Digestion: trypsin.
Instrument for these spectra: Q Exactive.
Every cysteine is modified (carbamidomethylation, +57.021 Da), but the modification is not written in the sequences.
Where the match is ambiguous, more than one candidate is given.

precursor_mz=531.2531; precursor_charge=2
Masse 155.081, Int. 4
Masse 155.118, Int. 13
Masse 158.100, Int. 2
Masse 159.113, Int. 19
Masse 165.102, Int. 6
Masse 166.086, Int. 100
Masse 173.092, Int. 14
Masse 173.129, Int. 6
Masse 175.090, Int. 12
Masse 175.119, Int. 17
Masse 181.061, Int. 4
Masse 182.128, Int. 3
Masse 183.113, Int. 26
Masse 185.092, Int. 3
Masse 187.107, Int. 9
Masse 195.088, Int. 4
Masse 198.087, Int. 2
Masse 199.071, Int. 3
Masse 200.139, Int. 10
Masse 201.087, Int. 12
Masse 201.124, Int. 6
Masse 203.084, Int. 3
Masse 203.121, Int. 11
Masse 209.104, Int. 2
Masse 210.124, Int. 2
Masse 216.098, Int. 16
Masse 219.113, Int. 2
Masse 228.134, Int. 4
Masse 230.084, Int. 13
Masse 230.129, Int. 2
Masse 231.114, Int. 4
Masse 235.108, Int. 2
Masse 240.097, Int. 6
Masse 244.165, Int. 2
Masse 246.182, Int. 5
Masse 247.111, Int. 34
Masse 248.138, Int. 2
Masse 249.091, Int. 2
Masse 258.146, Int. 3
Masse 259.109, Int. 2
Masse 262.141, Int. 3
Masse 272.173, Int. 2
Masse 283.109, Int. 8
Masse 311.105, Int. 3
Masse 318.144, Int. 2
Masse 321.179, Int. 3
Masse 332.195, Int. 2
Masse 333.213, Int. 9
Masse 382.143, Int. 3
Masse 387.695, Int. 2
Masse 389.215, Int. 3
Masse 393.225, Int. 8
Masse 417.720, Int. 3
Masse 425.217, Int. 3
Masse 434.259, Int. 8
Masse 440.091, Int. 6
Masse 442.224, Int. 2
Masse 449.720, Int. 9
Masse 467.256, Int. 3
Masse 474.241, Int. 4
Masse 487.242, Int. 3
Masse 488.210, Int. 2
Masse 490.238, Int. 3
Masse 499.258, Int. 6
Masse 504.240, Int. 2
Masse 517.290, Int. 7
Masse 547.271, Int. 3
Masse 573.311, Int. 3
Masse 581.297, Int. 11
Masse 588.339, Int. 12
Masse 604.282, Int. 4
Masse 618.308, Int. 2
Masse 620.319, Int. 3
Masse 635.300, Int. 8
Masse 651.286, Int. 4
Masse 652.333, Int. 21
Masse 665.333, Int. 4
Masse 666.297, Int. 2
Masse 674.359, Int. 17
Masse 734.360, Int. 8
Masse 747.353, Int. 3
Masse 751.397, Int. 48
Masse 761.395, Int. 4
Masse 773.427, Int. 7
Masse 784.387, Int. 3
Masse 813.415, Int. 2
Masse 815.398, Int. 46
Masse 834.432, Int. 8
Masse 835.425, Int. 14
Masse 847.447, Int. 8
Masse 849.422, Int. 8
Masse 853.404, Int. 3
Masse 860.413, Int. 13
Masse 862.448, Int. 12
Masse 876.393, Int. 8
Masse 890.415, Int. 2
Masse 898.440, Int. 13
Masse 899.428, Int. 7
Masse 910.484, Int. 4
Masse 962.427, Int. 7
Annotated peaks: b2-CH4SO+ = 183.113, a2+ = 219.113, y2+ = 246.182, b2+ = 247.111, y3+ = 333.213, y4+ = 434.259, precursor-CH4SO++ = 499.258, y5+ = 581.297, y6-CH4SO+ = 588.339, y6-NH3+ = 635.300, y6+ = 652.333, y7-CH4SO+ = 751.397, y7+ = 815.398, y8+ = 962.427
Call: VM[Oxidation]YAM[Oxidation]TSVK, near certain
Elemental formula: C45H76N10O15S2
Calculated monoisotopic mass: 1060.4933 Da
Intensity explained: 30%
Cleavages seen: 7 of 8
Precursor neutral mass: 1060.492 Da
Residues whose order the peaks leave open: V8-K9